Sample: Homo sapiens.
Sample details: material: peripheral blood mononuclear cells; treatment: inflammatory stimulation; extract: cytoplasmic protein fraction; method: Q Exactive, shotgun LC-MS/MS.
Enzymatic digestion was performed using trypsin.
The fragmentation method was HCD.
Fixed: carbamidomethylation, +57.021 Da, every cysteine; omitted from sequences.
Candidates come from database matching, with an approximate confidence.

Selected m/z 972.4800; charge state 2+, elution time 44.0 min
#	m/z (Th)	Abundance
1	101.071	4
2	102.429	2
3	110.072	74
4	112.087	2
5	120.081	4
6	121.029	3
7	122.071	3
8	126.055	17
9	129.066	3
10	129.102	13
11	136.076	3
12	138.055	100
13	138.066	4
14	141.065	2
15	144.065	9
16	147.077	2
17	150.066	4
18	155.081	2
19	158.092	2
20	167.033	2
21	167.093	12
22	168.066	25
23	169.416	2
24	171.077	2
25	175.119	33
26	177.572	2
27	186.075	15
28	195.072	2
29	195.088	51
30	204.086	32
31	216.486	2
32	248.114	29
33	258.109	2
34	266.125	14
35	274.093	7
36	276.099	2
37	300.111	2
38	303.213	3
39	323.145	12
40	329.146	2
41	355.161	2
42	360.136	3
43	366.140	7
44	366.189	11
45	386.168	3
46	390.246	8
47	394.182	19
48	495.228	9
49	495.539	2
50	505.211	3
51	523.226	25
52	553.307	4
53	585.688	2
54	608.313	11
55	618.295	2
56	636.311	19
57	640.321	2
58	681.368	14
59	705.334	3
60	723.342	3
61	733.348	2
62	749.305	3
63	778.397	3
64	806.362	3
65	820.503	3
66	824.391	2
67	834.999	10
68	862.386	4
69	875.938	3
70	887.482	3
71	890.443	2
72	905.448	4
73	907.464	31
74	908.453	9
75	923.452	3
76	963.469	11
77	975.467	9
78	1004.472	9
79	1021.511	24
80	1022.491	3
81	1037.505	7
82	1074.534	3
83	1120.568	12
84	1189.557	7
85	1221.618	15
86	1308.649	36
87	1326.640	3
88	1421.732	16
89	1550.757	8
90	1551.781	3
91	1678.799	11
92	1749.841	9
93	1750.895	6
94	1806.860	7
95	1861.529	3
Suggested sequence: HGAGAEISTVNPEQYSKR - 99%
Modified residues: none
Mass error: -2.2 ppm
Share of listed intensity explained: 59%
Cleavages seen: 15 of 17
Neutral mass: 1942.945 Da
Labelled peaks: [(101.071, "immonium Q"), (110.072, "immonium H"), (112.087, "immonium R-NH3"), (129.066, "internal GA"), (136.076, "immonium Y"), (158.092, "y1-NH3"), (167.093, "a2"), (175.119, "y1"), (195.088, "b2"), (248.114, "b3-H2O"), (258.109, "internal EQ"), (266.125, "b3"), (303.213, "y2"), (323.145, "b4"), (329.146, "internal AGAE"), (355.161, "internal PEQ"), (366.189, "a5"), (390.246, "y3"), (394.182, "b5"), (495.228, "a6"), (505.211, "b6-H2O"), (523.226, "b6"), (553.307, "y4"), (608.313, "a7"), (618.295, "b7-H2O"), (636.311, "b7"), (681.368, "y5"), (705.334, "b8-H2O"), (723.342, "b8"), (733.348, "internal PEQYSK"), (824.391, "b9"), (890.443, "y7-NH3"), (905.448, "b10-H2O"), (907.464, "y7"), (923.452, "b10"), (963.469, "parent-H2O++"), (1004.472, "y8-NH3"), (1021.511, "y8"), (1037.505, "b11"), (1120.568, "y9"), (1221.618, "y10"), (1308.649, "y11"), (1421.732, "y12"), (1550.757, "y13")]